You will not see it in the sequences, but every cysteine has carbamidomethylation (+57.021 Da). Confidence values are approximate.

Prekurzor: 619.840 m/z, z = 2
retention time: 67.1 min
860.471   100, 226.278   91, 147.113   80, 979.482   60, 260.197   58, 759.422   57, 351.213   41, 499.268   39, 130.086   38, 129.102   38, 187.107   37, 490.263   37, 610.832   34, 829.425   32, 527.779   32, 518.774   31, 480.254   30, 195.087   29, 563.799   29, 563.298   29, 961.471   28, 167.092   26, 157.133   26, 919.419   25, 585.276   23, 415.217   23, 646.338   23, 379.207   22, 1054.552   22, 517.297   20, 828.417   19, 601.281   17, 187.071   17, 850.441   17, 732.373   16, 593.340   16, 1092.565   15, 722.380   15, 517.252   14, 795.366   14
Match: LAGHTIEAGEIK
Est. probability: 99%
PTMs: none | Formula: C54H91N15O18 | Monoisotopic mass: 1237.6667 Da | From protein: isoleucine--tRNA ligase (CHLRE_16g651750v5, A8J9F3) | Protein positions: 955-966 | Precursor neutral mass: 1237.665 Da | Specificity: one end was not made by the enzyme
Matched peaks:
147.113: y1
260.197: y2
517.297: y5
646.338: y6
759.422: y7
860.471: y8
499.268: y9^2
1054.552: y10
527.779: y10^2
563.298: y11^2
379.207: b4
480.254: b5
593.340: b6
722.380: b7
850.441: b9
979.482: b10
1092.565: b11
129.102: y1-18
130.086: y1-17
490.263: y9-18^2
518.774: y10-18^2
961.471: b10-18
157.133: a2
351.213: a4
610.832: prec-18^2
167.092: int(GH-28)
187.071: int(GE)
195.087: int(GH)
415.217: int(TIEA)
563.799: y11^2 M+1

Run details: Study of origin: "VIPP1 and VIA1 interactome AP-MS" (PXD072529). The study covers Synechocystis sp. PCC 6803 and Chlamydomonas reinhardtii. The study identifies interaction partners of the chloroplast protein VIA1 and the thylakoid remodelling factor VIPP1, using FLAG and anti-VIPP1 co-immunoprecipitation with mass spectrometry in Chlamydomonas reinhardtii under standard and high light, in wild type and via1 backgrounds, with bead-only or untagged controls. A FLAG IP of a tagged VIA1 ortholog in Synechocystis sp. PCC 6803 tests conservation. Sample conditions: extract: co-immunoprecipitation eluate, in-gel trypsin digest. The proteins were cleaved with trypsin. For these spectra the fragmentation method was HCD.